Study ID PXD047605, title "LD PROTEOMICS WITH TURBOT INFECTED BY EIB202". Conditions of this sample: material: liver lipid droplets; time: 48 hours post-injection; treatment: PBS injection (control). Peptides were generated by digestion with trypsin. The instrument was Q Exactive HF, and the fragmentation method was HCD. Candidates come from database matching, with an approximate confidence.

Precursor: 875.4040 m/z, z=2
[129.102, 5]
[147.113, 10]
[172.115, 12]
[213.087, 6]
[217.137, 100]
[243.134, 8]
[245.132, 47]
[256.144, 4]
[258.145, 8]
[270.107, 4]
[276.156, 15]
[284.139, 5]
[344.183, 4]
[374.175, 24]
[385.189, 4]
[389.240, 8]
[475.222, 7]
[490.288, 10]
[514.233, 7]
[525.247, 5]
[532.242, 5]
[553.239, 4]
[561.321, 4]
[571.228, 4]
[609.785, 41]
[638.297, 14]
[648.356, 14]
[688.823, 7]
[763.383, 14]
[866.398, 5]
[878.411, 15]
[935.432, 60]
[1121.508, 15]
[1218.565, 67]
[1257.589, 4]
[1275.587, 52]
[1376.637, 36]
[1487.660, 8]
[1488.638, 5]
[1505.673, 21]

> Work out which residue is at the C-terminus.
K, that is, lysine.

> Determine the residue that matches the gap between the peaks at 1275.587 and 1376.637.
Observed difference: 101.050. Matching residue: threonine (T). Residue mass: 101.048.

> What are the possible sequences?
  MIETGPWGDDSATIEK (prob. 0.99)

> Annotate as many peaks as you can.
- y1-H2O, 129.102
- y1, 147.113
- a2, 217.137
- int. IE, 243.134
- b2, 245.132
- int. PW-CO, 256.144
- y2-H2O, 258.145
- y2, 276.156
- int. PW, 284.139
- int. IET, 344.183
- b3, 374.175
- y3, 389.240
- b4, 475.222
- y4, 490.288
- b5-H2O, 514.233
- b5, 532.242
- y5, 561.321
- y11++, 609.785
- y12++, 638.297
- y6, 648.356
- y13++, 688.823
- y7, 763.383
- precursor-H2O++, 866.398
- y8, 878.411
- y9, 935.432
- y10, 1121.508
- y11, 1218.565
- y12, 1275.587
- y13, 1376.637
- y14-H2O, 1487.660
- y14-NH3, 1488.638
- y14, 1505.673

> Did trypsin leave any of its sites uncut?
No missed sites.

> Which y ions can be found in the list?
y1, y2, y3, y4, y5, y6, y7, y8, y9, y10, y11, y12, y13 and y14.

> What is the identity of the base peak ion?
m/z 217.137 represents a2, namely the first 2 residues (MI), charge 1+, minus CO.